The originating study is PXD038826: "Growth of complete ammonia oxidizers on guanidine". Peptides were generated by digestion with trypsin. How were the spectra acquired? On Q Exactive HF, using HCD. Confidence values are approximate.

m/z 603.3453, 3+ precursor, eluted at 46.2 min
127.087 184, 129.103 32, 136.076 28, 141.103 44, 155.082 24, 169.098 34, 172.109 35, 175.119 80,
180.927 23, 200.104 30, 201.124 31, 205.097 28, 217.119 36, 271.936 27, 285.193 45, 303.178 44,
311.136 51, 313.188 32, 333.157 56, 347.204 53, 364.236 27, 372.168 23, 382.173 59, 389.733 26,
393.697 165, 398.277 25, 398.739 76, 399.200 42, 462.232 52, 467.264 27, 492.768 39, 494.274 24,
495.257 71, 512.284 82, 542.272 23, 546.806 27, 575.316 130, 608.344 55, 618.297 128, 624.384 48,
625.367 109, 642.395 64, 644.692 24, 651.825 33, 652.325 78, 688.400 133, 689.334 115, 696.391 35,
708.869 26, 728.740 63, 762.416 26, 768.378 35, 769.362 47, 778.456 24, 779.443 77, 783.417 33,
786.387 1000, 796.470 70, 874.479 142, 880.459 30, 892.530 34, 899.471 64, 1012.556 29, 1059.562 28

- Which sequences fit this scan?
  {"QAQAILK(carb)LLPAGNSQGR": "90%"}

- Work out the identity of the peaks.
  786.387 is y8, 393.697 is y8²⁺, 618.297 is y6, 689.334 is y7, 625.367 is b6, 512.284 is b5, 175.119 is y1, 779.443 is b7-NH3, 398.739 is b7²⁺, 495.257 is b5-NH3, 796.470 is b7, 899.471 is y9, 382.173 is b4-NH3, 608.344 is b6-NH3, 311.136 is b3-NH3, 624.384 is b12²⁺, 769.362 is y8-NH3, 285.193 is int. LK(carb), 141.103 is int. PA-CO, 399.200 is b4, 172.109 is a2, 768.378 is y8-H2O, 169.098 is int. PA, 892.530 is b8-NH3, 313.188 is int. QAI, 200.104 is b2, 1012.556 is y10, 389.733 is b7-H2O²⁺, 398.277 is int. ILK(carb), 778.456 is b7-H2O, 494.274 is b5-H2O

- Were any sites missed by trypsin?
  Zero missed sites.

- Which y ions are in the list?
  y1, y6, y7, y8, y9 and y10.

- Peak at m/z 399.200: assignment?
  At m/z 399.200 the ion is b4, which denotes the first 4 residues (QAQA), charge 1+.

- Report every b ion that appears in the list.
  b2, b4, b5, b6, b7 and b12.